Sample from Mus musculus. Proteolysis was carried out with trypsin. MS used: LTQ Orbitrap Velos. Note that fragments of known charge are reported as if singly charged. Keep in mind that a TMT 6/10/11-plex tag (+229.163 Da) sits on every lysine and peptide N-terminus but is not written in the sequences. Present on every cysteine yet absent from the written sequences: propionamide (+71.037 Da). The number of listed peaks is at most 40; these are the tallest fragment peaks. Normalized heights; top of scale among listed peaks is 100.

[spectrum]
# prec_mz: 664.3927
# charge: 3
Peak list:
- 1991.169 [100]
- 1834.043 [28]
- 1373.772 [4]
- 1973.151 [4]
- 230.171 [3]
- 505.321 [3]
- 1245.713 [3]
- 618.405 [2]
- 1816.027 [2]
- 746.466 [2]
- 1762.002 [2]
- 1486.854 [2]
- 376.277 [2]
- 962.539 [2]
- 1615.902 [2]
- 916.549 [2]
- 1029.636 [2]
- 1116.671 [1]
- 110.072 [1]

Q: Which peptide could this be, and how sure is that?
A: AEKELSEQIEK
Probability: 0.99
Runners-up: n/a

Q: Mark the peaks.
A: 1991.169: prec+ | 1373.772: b8+ | 230.171: intact tag | 505.321: y2+ | 1245.713: b7+ | 618.405: y3+ | 746.466: y4+ | 1486.854: b9+ | 376.277: y1+ | 962.539: y6+ | 1615.902: b10+ | 916.549: b4+ | 1029.636: b5+ | 1116.671: b6+